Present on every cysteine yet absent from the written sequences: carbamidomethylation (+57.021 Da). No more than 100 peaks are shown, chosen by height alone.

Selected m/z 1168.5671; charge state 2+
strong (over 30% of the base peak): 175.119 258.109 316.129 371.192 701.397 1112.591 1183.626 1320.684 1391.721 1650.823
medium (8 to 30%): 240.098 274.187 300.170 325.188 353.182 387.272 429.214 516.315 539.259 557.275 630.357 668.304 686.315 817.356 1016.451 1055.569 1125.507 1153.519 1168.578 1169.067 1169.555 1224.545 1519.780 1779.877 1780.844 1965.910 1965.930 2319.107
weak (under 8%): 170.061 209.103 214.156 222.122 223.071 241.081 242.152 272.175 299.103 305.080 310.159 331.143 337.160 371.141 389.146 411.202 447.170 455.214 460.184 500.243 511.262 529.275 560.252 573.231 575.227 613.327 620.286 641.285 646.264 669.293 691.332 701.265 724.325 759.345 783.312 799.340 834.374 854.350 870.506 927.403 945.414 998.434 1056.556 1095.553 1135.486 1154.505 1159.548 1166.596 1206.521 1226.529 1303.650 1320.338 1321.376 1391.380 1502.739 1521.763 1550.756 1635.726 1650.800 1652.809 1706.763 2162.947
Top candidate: EQIWEMQAHAGK(+226.08)ANELVR
Probability correct: 0.90
Also possible: none in contention
Mods: biotinylation on K12
Chemical formula: C101H158N30O30S2
Error: -0.2 ppm
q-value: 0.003
Taxon: Sordaria macrospora
Neutral mass: 2335.120 Da
Assignments: 1112.591 -> y8 | 1183.626 -> y9 | 1320.684 -> y10 | 258.109 -> b2 | 1391.721 -> y11 | 175.119 -> y1 | 371.192 -> b3 | 701.397 -> y6 | 316.129 -> internal-WE | 1650.823 -> y13 | 240.098 -> b2-H2O | 539.259 -> b4-H2O | 1519.780 -> y12 | 630.357 -> y5 | 353.182 -> b3-H2O | 686.315 -> b5 | 387.272 -> y3 | 300.170 -> internal-IW | 1224.545 -> b10 | 668.304 -> b5-H2O | 274.187 -> y2 | 557.275 -> b4 | 1153.519 -> b9 | 1016.451 -> b8 | 429.214 -> internal-IWE | 516.315 -> y4 | 817.356 -> b6 | 1779.877 -> y14 | 1055.569 -> y7 | 1965.930 -> y15 | 447.170 -> internal-WEM | 998.434 -> b8-H2O | 799.340 -> b6-H2O | 241.081 -> b2-NH3 | 669.293 -> b5-NH3 | 209.103 -> internal-AH | 272.175 -> internal-IW-CO | 529.275 -> a4 | 575.227 -> internal-WEMQ | 641.285 -> b11++ | 945.414 -> b7 | 242.152 -> internal-QI | 331.143 -> internal-MQA | 560.252 -> internal-IWEM | 613.327 -> y5-NH3 | 411.202 -> internal-IWE-H2O | 460.184 -> internal-EMQA | 1166.596 -> y9-NH3 | 1095.553 -> y8-NH3 | 1303.650 -> y10-NH3 | 927.403 -> b7-H2O | 337.160 -> internal-QAH | 214.156 -> internal-QI-CO

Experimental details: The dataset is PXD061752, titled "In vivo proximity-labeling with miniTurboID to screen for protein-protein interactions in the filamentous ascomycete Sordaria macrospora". Source species: Sordaria macrospora. Experimental condition: material: mycelium, biotin affinity-enriched proteins; medium: Biomalt maize medium. Enzymatic digestion was performed using trypsin. Analysis was carried out on Q Exactive HF. Processing: isotope clusters collapsed and converted to charge 1; other peaks left as measured.